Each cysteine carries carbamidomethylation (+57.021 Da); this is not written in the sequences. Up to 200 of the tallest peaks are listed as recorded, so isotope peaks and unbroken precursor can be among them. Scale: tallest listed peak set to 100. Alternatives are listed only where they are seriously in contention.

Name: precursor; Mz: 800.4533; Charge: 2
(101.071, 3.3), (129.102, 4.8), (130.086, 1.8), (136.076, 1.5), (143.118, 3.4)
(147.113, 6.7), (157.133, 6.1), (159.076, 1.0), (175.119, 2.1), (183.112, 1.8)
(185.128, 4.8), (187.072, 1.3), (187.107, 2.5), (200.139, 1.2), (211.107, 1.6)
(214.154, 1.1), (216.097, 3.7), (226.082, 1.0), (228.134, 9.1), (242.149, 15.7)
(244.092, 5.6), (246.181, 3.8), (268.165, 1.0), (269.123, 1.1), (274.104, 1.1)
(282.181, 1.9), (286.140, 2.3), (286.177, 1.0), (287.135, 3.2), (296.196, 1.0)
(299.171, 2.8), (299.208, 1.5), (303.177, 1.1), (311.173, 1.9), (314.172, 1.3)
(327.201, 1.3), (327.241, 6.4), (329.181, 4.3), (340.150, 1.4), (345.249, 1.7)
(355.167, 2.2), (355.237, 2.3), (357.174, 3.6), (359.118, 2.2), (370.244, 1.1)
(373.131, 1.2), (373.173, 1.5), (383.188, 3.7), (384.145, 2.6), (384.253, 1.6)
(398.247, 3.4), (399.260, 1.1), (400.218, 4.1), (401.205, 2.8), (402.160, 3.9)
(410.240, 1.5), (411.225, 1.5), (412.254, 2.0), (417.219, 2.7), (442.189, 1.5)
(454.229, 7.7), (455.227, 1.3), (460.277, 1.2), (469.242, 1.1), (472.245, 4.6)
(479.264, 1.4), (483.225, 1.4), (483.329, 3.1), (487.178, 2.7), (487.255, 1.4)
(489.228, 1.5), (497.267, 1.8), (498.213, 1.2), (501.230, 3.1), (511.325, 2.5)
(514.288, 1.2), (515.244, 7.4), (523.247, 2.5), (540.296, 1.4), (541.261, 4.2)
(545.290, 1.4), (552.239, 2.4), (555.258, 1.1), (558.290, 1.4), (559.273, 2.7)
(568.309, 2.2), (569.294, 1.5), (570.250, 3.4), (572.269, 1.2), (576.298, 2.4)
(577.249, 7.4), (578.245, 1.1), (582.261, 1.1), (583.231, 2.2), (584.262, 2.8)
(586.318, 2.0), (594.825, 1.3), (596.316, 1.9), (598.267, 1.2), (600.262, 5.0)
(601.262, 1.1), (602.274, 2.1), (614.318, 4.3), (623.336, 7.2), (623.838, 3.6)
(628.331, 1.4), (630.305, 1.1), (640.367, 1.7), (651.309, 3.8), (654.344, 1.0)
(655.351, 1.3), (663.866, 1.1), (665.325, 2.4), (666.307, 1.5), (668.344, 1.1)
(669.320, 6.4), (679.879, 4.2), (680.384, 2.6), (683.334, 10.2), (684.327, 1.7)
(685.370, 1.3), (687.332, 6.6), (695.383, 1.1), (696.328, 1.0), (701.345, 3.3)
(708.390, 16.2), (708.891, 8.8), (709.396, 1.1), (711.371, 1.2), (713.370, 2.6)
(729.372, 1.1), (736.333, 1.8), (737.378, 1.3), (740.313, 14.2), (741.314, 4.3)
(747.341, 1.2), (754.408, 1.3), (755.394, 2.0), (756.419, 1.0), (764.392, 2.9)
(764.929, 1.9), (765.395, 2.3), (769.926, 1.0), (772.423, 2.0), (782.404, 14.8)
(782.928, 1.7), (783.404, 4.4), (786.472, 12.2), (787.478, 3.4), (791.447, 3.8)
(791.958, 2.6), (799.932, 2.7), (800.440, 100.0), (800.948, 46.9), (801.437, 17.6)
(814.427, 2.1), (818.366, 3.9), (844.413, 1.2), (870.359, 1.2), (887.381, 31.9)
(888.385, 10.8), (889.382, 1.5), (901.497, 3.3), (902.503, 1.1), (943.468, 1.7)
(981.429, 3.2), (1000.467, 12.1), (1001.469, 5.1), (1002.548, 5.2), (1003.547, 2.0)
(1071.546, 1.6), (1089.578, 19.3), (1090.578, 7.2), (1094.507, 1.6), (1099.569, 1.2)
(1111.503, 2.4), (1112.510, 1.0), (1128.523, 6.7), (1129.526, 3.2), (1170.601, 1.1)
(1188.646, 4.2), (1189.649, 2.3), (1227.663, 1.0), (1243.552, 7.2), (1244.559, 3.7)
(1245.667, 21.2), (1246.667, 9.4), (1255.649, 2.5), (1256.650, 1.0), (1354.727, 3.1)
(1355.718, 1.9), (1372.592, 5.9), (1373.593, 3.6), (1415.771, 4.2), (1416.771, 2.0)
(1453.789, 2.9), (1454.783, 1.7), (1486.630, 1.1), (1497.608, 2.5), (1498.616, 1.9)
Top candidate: AIGIGVSTDPTKDVVK, 0.99
Elemental formula: C70H122N18O24
Error: +2.6 ppm
Matched intensity: 28%
Precursor neutral mass: 1598.892 Da
Stretches of unproven order: P10-K12
Assigned peaks: 147.113 (y1 +K) | 246.181 (y2 +V) | 345.249 (y3 +V) | 460.277 (y4 +D) | 786.472 (y7 +PTK) | 901.497 (y8 +D) | 1002.548 (y9 +T) | 1089.578 (y10 +S) | 545.290 (y10++) | 1188.646 (y11 +V) | 594.825 (y11++) | 1245.667 (y12 +G) | 623.336 (y12++) | 679.879 (y13++ +I) | 1415.771 (y14 +G) | 708.390 (y14++) | 764.929 (y15++ +I) | 185.128 (b2 +AI) | 242.149 (b3 +G) | 355.237 (b4 +I) | 412.254 (b5 +G) | 511.325 (b6 +V) | 814.427 (b9 +STD) | 1255.649 (b13) | 628.331 (b13++) | 1354.727 (b14 +V) | 1453.789 (b15 +V) | 129.102 (y1-H2O) | 130.086 (y1-NH3) | 327.241 (y3-H2O) | 586.318 (y11-NH3++) | 1227.663 (y12-H2O) | 756.419 (y15-NH3++) | 157.133 (a2) | 214.154 (a3) | 483.329 (a6) | 791.447 (prec-H2O++) | 314.172 (int. DVV) | 327.201 (int. PTK) | 640.367 (int. PTKDVV) | 623.838 (y12++ M+1) | 680.384 (y13++ M+1) | 708.891 (y14++ M+1) | 709.396 (y14++ M+2) | 787.478 (y7 M+1) | 902.503 (y8 M+1) | 1003.547 (y9 M+1) | 1090.578 (y10 M+1) | 1189.649 (y11 M+1) | 1246.667 (y12 M+1) | 1256.650 (b13 M+1) | 1416.771 (y14 M+1) | 1454.783 (b15 M+1)
Likely also present: INEDQIFYCNQR/2 at m/z 800.36, with 175.119 (y1) | 228.134 (b2) | 303.177 (y2) | 357.174 (b3) | 417.219 (y3) | 577.249 (y4) | 600.262 (b5) | 740.313 (y5) | 887.381 (y6) | 1000.467 (y7) | 1128.523 (y8) | 1243.552 (y9) | 1372.592 (y10) | 1486.630 (y11)

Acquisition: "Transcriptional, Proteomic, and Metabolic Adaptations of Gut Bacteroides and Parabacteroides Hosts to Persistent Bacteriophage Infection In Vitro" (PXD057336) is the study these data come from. Digestion enzyme: trypsin. The instrument was Orbitrap Exploris 480, and the fragmentation method was HCD.